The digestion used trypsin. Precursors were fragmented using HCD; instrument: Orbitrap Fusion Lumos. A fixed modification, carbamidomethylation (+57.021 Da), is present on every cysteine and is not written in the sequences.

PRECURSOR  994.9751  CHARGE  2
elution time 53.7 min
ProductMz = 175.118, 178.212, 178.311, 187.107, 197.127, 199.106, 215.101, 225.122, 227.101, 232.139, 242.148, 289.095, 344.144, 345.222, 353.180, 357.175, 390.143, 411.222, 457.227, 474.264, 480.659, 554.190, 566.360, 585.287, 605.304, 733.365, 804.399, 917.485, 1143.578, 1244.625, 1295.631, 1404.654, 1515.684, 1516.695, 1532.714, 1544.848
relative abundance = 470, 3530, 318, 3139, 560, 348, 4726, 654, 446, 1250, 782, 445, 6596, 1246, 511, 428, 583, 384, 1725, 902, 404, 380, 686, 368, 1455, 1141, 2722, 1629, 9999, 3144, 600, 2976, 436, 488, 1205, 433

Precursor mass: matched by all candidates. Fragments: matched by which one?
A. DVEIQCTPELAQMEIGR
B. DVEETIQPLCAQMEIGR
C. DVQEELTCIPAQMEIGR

A, namely DVEIQCTPELAQMEIGR. The number of matched b and y ions is 17 for A, 10 for B and 9 for C.

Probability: 0.99
Peaks accounted for: 175.12 is y1 | 187.11 is a2 | 199.11 is internal TP | 215.10 is b2 | 227.10 is internal PE | 232.14 is y2 | 242.15 is internal IQ | 289.10 is internal QC | 344.14 is b3 | 345.22 is y3 | 390.14 is internal QCT | 411.22 is internal PELA | 457.23 is b4 | 474.26 is y4 | 585.29 is b5 | 605.30 is y5 | 733.37 is y6 | 804.40 is y7 | 917.49 is y8 | 1143.58 is y10 | 1244.63 is y11 | 1404.65 is y12 | 1515.68 is b13 | 1516.70 is b13 iso1 | 1532.71 is y13